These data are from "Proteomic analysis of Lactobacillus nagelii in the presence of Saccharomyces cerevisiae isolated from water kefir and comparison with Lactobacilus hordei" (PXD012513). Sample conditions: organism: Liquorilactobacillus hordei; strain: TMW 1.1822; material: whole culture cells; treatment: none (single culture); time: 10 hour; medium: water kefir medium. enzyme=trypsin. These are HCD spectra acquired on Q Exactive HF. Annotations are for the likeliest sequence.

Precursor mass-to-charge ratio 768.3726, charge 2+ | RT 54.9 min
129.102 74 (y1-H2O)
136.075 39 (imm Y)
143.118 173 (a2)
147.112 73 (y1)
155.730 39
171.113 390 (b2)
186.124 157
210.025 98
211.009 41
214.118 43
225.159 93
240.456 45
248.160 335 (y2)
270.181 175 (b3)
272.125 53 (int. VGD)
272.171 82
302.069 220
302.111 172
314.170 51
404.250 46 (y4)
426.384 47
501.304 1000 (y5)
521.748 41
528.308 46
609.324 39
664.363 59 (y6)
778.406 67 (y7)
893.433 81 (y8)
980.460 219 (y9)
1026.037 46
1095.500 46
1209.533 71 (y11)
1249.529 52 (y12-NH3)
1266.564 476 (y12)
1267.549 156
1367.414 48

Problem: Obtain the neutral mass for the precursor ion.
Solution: Neutral mass = 2 × (m/z − 1.00728) = 1534.731 Da.

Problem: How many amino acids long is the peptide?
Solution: 15 residues long.

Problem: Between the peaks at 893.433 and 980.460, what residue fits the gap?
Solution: The spacing comes out at 87.027. That corresponds to serine (S), residue mass 87.032.

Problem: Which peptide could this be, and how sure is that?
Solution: GLVGDNSDNYPGVTK
Reliability: confident, 99%

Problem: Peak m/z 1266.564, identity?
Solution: m/z 1266.564 is due to y12, that is, the last 12 residues (GDNSDNYPGVTK), charge 1+.

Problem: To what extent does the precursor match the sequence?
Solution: +2.8 ppm, based on a calculated m/z of 768.3705.

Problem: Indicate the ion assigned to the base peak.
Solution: The ion y5 gives the peak at m/z 501.304; it corresponds to the last 5 residues (PGVTK), charge 1+.